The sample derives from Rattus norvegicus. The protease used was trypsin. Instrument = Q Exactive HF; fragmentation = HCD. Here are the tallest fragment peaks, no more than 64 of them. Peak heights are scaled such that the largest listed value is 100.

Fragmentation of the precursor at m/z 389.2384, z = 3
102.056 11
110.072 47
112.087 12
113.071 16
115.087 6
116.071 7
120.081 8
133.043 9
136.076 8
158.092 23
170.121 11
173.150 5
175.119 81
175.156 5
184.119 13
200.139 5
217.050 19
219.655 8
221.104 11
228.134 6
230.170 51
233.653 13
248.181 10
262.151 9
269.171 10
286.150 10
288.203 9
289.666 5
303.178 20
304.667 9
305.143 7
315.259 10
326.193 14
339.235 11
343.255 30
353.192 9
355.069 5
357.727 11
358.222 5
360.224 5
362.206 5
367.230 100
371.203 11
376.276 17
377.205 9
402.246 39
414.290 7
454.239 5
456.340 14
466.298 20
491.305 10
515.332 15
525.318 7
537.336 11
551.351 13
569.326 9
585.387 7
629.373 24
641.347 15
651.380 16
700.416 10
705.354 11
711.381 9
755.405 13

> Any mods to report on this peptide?
Yes. On the peptide: a TMT 6/10/11-plex tag on the N-terminus.

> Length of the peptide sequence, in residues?
It contains 8 residues.

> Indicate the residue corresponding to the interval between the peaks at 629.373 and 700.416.
The residue matching the gap of 71.043 is alanine (A), residue mass 71.037.

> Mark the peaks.
175.12: y(1)+, 303.18: y(2)+, 402.25: y(3)+, 515.33: y(4)+, 629.37: y(5)+, 700.42: y(6)+, 367.23: b(1)+, 184.12: b(1)++, 466.30: b(2)+, 233.65: b(2)++, 537.34: b(3)+, 269.17: b(3)++, 651.38: b(4)+, 326.19: b(4)++, 158.09: y(1)-NH3+, 286.15: y(2)-NH3+, 339.24: a(1)+, 200.14: int NI-CO, 228.13: int NI, 110.07: imm(H), 112.09: imm(R-NH3), 230.17: intact tag

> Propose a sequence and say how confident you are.
[TMT6plex]-HVANIVQR (confidence 99%)

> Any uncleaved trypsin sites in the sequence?
The peptide contains none.

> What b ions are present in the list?
b1, b2, b3 and b4.